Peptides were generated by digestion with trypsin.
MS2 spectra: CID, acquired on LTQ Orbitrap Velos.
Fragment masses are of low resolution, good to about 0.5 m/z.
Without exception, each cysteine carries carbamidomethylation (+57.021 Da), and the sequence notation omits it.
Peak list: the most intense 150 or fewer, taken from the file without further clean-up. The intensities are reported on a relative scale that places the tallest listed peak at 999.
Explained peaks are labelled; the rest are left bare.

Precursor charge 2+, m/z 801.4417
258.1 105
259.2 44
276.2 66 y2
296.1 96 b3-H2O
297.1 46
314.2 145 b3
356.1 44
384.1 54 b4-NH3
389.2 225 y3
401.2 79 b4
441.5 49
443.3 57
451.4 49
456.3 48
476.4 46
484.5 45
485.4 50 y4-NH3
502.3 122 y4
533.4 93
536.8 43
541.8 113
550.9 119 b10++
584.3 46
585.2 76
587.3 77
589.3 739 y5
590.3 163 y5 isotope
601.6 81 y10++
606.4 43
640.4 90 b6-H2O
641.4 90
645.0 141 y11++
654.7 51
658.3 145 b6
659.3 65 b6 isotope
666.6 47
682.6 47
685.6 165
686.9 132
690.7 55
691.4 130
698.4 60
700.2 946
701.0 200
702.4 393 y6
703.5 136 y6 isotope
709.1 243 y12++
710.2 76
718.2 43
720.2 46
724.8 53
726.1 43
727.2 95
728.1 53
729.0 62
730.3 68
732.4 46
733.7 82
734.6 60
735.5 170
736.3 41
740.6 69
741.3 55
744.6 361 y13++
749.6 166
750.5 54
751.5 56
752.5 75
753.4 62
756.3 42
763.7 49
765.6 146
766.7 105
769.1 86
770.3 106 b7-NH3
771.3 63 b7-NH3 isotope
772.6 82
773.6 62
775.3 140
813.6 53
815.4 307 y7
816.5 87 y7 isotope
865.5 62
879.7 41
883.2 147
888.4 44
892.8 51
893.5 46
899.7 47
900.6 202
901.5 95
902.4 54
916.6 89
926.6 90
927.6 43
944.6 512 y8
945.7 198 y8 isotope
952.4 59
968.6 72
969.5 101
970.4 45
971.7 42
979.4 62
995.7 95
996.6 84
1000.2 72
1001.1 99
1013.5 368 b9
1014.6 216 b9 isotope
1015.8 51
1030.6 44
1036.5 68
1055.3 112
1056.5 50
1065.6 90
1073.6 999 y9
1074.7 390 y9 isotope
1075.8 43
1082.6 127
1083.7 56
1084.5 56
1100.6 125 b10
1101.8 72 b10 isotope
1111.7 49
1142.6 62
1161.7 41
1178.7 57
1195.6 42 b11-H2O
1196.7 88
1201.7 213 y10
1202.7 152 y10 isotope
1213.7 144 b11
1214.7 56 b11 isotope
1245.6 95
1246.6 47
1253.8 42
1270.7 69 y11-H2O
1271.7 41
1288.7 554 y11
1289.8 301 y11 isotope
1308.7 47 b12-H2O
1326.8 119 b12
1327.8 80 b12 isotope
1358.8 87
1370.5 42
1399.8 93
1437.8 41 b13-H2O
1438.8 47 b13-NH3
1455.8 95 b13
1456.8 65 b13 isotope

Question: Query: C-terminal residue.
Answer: K, lysine.

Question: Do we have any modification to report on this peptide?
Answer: None.

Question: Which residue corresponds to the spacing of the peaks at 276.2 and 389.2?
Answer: Here the gap is 113.0, a match for leucine or isoleucine (L/I) with its residue mass of 113.1.

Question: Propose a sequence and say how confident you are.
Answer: NAQSKEEIISLLEK - almost certain, 99%

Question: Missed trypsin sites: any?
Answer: Total missed: 1 (after K5).

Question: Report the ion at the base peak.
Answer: m/z 1073.6 is labelled y9, which refers to the last 9 residues (EEIISLLEK), charge 1+.

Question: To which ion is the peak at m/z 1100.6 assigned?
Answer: Identity of m/z 1100.6: b10 - the first 10 residues (NAQSKEEIIS), charge 1+.